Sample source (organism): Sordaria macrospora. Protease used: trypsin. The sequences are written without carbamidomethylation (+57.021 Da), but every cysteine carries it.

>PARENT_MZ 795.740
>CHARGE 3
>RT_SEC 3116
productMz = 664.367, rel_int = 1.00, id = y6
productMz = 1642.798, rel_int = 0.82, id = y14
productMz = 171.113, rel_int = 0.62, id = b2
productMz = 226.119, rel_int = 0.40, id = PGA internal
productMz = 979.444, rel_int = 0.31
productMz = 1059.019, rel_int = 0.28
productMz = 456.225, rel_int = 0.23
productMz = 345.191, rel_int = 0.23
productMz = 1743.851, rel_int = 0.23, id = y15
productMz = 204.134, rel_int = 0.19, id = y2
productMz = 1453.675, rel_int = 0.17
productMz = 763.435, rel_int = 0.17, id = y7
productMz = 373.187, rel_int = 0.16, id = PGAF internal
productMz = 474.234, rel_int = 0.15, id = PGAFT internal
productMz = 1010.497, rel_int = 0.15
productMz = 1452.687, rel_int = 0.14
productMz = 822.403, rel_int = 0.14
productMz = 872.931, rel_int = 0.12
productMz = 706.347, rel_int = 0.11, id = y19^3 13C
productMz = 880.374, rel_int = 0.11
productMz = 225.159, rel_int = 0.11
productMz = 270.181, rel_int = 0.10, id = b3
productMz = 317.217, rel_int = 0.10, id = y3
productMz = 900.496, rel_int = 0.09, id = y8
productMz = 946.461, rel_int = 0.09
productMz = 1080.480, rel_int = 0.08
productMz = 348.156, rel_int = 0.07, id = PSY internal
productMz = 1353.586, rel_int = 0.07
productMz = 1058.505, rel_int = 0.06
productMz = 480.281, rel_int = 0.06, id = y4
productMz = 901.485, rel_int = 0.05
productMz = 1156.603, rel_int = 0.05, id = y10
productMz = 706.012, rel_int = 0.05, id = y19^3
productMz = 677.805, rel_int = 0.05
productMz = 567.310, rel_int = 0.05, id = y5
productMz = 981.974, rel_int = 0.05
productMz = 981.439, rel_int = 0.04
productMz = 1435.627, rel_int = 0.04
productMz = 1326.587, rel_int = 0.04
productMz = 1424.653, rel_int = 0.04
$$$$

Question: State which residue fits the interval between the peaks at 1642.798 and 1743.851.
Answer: That is a gap of 101.053, so it matches threonine (T) (residue mass 101.048).

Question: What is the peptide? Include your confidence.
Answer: VAVPGAFTPTCQQQHVPSYLGK
Probability: 99%